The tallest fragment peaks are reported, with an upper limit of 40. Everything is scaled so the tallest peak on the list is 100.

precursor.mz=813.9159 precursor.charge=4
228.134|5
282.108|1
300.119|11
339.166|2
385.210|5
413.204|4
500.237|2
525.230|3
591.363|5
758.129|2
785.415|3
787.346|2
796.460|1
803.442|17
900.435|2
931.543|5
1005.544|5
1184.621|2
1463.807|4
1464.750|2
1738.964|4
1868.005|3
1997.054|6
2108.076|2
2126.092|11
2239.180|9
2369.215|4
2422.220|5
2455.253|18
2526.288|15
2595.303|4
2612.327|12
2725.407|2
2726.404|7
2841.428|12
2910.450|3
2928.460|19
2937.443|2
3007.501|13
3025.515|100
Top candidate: NLPSDISASEIEEEFKNFGTIKPDGVFLR (firm, 99%)
Modifications: none; Theoretical neutral mass: 3251.6350 Da; Precursor mass error: -0.2 ppm; Share of listed intensity explained: 85%; Bonds covered: 17 of 28; Residues the ladder does not order: N1-L2, I6-S7, N17-I21, P23-D24, G25-R29
Matched peaks:
228.134: b2
282.108: internal-PSD-H2O
300.119: internal-PSD
413.204: internal-LPSD
500.237: internal-PSDIS
591.363: y5
796.460: y14 2+
803.442: y7
931.543: y8
1184.621: y20 2+
1463.807: y13
1738.964: y15
1868.005: y16
1997.054: y17
2108.076: y18-H2O
2126.092: y18
2239.180: y19
2455.253: y21
2526.288: y22
2595.303: y23-H2O
2726.404: y24
2841.428: y25
2910.450: y26-H2O
2928.460: y26
3007.501: y27-H2O
3025.515: y27

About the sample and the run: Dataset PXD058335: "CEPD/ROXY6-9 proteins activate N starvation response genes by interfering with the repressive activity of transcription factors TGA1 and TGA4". The sample comes from Arabidopsis thaliana. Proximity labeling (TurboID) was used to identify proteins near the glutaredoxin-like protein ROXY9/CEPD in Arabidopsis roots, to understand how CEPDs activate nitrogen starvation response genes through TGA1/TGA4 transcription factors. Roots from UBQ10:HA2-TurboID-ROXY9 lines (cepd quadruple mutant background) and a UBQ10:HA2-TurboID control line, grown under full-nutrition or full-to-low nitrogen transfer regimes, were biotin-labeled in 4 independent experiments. Protein cleavage by trypsin. The instrument used was Q Exactive HF. Peaks come from MaxQuant's processed lists, in which most multiply charged fragments are given as 1+.